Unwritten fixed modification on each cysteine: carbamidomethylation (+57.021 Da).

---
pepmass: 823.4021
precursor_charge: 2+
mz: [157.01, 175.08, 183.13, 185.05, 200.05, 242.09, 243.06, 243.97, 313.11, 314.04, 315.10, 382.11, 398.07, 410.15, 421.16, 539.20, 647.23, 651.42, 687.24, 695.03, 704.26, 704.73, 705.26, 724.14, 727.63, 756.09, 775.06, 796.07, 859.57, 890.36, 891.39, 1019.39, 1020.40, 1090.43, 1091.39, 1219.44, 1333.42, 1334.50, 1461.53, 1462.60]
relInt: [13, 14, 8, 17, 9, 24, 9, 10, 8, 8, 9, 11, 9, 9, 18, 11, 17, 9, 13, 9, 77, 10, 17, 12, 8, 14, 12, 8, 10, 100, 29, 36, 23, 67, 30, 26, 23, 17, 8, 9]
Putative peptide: LAGANEAEWGPEFVR (firm)
Modifications: none; Chemical formula: C74H108N20O23; Intensity explained: 76%; Cleavages seen: 11 of 14; Protein match: Molybdopterin molybdenumtransferase (Tery_0767, Q117Y0); Organism: Trichodesmium erythraeum; Measured neutral mass: 1644.790 Da
Fragment assignments:
| m/z | ion |
|---|---|
| 890.36 | y7 |
| 704.26 | y6 |
| 1090.43 | y9 |
| 1019.39 | y8 |
| 1091.39 | y9 isotope |
| 891.39 | y7 isotope |
| 1219.44 | y10 |
| 242.09 | b3 |
| 1020.40 | y8 isotope |
| 1333.42 | y11 |
| 421.16 | y3 |
| 1334.50 | y11 isotope |
| 185.05 | b2 |
| 647.23 | y5 |
| 175.08 | y1 |
| 687.24 | y6-NH3 |
| 157.01 | a2 or y1-H2O |
| 539.20 | b6-NH3 |
| 410.15 | b5-NH3 |
| 1462.60 | y13 isotope |
| 1461.53 | y13 |
| 313.11 | b4 |

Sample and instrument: Organism: Trichodesmium erythraeum IMS101. Conditions of this sample: strain: IMS101. Enzymatic digestion was performed using trypsin. What were the spectra measured on? Orbitrap Fusion. Low-resolution MS/MS; allow 0.5 m/z on fragment masses.